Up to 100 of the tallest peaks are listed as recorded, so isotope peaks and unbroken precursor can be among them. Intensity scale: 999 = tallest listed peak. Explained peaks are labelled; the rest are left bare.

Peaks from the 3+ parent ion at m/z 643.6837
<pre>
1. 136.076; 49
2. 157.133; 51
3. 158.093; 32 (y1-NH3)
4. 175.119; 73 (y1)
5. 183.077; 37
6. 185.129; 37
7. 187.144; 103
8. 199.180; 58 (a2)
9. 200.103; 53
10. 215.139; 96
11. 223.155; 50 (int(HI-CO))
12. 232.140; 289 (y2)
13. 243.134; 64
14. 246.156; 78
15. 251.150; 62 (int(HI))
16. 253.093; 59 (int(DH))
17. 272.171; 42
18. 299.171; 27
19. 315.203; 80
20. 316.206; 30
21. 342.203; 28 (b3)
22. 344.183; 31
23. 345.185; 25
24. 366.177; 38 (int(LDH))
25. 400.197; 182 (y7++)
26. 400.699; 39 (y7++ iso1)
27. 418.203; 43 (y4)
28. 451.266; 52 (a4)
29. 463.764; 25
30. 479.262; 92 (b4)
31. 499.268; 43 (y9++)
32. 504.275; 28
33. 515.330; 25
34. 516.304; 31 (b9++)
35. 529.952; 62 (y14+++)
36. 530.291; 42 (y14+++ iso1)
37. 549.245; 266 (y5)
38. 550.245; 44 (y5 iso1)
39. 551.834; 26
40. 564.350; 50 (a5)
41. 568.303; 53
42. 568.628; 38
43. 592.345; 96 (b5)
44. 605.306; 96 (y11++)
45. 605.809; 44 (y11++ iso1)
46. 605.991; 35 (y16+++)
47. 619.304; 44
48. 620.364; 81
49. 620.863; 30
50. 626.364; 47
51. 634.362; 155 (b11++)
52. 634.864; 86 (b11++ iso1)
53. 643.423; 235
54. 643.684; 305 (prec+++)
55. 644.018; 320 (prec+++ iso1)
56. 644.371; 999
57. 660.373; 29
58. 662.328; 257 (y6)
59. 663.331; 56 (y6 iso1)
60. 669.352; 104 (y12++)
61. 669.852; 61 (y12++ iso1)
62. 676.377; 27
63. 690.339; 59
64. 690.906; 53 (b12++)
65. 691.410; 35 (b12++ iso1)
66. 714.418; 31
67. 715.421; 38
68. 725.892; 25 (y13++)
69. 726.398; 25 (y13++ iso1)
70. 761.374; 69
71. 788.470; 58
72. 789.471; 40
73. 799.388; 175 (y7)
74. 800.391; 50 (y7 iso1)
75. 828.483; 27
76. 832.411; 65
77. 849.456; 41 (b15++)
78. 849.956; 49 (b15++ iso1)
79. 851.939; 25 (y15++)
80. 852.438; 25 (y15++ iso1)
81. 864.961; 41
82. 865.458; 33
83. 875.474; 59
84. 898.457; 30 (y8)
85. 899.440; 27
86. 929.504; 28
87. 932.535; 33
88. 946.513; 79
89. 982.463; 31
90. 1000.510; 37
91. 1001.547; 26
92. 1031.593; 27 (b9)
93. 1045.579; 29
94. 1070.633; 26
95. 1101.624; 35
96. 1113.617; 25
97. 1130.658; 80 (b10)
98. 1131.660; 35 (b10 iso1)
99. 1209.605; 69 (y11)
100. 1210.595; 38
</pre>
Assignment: LLDHIKPDVVHIMADGR [firm]
PTMs: none; Elemental formula: C85H141N25O24S; Monoisotopic mass: 1928.0302 Da; Explained intensity: 54%; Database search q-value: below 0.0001; From protein: FeS assembly ATPase SufC (Pden_3966, A1B938); Residues: 209-225; Species: Paracoccus denitrificans; Neutral mass: 1928.029 Da
Probable co-eluting peptide: AGYDEHILTVAAADDTLR (3+), giving 504.28 (y4), 619.30 (y5), 690.34 (y6), 761.37 (y7), 832.41 (y8)

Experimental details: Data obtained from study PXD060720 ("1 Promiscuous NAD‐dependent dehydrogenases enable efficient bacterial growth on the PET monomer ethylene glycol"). The analysed material came from Paracoccus denitrificans SD1. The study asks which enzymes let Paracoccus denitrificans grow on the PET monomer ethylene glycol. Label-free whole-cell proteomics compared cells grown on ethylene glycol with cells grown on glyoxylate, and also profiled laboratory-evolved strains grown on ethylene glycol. The sample: material: cells. The digestion used trypsin. These are HCD spectra acquired on Orbitrap Exploris 480.